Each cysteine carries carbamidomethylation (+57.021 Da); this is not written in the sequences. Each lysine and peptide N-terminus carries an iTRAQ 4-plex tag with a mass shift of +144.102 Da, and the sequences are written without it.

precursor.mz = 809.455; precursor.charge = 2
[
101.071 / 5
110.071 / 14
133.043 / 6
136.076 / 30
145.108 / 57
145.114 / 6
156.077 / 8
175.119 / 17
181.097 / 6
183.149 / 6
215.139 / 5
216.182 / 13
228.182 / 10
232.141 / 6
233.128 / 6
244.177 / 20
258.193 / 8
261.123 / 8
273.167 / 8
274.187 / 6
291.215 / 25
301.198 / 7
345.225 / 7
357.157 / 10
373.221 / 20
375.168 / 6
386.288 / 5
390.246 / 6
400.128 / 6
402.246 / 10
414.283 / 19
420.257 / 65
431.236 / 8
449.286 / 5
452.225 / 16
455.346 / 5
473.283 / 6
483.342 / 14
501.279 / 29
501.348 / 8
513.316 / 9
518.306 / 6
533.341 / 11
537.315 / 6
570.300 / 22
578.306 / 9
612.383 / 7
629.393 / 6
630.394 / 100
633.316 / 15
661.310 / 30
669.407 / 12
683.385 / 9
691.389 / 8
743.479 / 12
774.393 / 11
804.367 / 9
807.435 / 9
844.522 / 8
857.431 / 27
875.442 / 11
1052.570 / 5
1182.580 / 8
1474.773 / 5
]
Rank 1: VEQCITLPIKE (prob. 99%)
Modifications: only the fixed ones
Chemical formula: C66[13C]6H124N16[15N]2O21S
Calculated monoisotopic mass: 1616.9051 Da
Backbone bonds with an ion: 9 of 10
Source protein: IQ domain-containing protein F5 (Iqcf5, Q9DAL7)
Measured neutral mass: 1616.895 Da
Residues whose order the peaks leave open: K10-E11
Peaks accounted for:
101.071	imm(Q)
133.043	imm(C(cam))
145.108	cleaved tag
215.139	internal IT
216.182	a1
244.177	b1
345.225	a2
357.157	internal CIT-H2O
373.221	b2
375.168	internal CIT
386.288	internal IK
402.246	y2-H2O
420.257	y2
473.283	a3
483.342	internal PIK
501.279	b3
533.341	y3
612.383	y4-H2O
630.394	y4
633.316	a4
661.310	b4
743.479	y5
774.393	b5
844.522	y6
857.431	b6-H2O
875.442	b6

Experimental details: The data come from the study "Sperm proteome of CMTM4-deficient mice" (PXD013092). Organism(s): Mus musculus. Experimental condition: material: sperm; itraq mix: Cmtm4 knockout and wild type. The proteins had been digested by trypsin. Spectrometer: Q Exactive.